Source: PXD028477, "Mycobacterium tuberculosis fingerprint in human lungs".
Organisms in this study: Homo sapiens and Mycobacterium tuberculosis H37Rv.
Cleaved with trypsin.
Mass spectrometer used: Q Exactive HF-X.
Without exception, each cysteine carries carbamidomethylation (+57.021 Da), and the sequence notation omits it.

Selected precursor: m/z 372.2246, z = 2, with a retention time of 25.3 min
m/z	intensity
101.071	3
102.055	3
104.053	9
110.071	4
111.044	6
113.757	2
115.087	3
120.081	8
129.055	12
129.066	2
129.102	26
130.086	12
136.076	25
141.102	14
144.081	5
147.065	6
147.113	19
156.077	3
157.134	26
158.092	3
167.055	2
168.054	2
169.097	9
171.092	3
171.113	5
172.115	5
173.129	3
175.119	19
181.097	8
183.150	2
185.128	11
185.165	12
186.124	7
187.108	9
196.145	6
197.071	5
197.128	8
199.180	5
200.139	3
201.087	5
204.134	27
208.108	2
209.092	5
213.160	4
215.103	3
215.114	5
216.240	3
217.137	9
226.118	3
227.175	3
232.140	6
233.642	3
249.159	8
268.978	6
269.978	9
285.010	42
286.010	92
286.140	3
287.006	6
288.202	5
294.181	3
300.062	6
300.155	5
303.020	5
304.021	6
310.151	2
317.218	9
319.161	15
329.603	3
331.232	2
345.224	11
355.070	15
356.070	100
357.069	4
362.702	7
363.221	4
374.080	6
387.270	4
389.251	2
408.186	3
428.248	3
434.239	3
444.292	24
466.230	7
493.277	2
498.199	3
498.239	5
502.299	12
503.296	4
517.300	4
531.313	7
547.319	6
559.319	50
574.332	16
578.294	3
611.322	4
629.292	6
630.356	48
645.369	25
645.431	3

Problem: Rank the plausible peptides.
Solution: IADVLGR
Assignment confidence: very strong, 99%
Competing matches: none

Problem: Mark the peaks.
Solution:
175.119	y1+ +R
232.140	y2+ +G
345.224	y3+ +L
444.292	y4+ +V
559.319	y5+ +D
630.356	y6+ +A
185.128	b2+ +IA
300.155	b3+ +D
158.092	y1-NH3+
215.114	y2-NH3+
157.134	a2+
363.221	parent-H2O++
286.140	internal ADV